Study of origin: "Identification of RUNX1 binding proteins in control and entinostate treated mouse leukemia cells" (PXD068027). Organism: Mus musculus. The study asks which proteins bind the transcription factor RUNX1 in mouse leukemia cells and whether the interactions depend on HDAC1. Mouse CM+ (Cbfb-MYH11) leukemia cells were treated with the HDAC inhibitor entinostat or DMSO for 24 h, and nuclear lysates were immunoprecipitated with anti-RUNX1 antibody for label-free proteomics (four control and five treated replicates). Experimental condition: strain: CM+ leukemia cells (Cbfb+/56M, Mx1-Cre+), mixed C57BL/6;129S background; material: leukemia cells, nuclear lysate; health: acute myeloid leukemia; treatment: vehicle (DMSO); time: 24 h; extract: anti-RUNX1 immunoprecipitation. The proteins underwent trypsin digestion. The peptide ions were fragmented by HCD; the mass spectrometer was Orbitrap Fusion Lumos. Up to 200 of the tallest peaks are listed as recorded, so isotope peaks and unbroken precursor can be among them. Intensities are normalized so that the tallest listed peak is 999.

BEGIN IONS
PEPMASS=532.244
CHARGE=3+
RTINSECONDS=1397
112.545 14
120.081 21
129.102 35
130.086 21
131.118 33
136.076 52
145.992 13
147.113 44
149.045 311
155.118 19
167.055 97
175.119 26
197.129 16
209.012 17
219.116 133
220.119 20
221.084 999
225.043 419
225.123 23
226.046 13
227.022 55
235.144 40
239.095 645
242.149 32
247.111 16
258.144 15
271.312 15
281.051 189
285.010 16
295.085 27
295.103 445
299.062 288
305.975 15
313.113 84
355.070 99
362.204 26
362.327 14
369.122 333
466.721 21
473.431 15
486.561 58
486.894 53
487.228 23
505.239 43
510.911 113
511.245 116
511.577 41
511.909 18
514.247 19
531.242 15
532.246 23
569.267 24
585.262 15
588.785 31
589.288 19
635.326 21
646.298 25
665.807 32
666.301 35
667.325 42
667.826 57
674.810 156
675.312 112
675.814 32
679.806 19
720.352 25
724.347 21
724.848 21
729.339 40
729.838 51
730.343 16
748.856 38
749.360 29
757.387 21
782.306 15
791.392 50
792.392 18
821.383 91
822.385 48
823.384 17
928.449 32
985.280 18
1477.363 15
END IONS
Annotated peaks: y1 = 147.11; y3 = 362.20; y7 = 791.39; y8 = 928.45; y10++ = 588.79; y11++ = 646.30; y12++ = 674.81; y13++ = 724.35; b2 = 247.11; y1-H2O = 129.10; y1-NH3 = 130.09; y2-NH3 = 258.14; y12-H2O++ = 665.81; y12-NH3++ = 666.30; a2 = 219.12; precursor-CH4SO+++ = 510.91; precursor+++ = 532.25; F immonium = 120.08; a2 iso1 = 220.12; precursor-CH4SO+++ iso1 = 511.25; precursor-CH4SO+++ iso2 = 511.58; precursor-CH4SO+++ iso3 = 511.91; y10++ iso1 = 589.29; y12++ iso1 = 675.31; y12++ iso2 = 675.81; y13++ iso1 = 724.85; y7 iso1 = 792.39
Match: M[Oxidation]VGDFTHDQSVSQK (prob. 90%)
PTMs: oxidation on M1; Formula: C66H103N19O25S; Share of listed intensity explained: 19%; Bonds covered: 8 of 13; Source protein: MKIAA0225 protein (Nup205, Q6ZQG1); Residues: 992-1005; Measured neutral mass: 1593.710 Da; Residues the ladder does not order: F5-T6, D8-V11, S12-Q13